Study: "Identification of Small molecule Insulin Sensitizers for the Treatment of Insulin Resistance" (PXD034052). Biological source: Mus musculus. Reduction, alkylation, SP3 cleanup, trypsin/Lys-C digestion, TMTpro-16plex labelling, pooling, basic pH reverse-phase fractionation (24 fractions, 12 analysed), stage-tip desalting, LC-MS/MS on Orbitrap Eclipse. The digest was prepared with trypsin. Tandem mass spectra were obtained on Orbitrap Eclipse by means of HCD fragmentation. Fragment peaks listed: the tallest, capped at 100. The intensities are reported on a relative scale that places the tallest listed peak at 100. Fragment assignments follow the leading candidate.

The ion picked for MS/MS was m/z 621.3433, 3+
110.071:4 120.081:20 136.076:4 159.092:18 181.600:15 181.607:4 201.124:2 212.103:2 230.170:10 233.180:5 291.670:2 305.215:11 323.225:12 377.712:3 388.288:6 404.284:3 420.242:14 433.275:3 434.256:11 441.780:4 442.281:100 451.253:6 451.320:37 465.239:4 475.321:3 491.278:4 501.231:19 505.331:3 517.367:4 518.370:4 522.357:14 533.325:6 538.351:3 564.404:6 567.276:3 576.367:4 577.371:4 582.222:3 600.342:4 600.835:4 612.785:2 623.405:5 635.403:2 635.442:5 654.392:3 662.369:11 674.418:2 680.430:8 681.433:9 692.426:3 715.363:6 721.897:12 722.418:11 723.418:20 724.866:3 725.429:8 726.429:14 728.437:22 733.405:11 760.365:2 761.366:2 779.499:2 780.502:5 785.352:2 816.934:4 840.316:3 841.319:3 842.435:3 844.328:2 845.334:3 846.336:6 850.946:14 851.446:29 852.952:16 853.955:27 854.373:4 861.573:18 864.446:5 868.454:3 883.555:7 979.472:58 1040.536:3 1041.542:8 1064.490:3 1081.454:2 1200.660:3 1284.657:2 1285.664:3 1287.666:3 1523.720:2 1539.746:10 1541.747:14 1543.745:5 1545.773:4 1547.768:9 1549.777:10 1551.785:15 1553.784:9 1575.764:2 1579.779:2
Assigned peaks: nothing assigned
Candidate: unidentified
Neutral mass: 1861.008 Da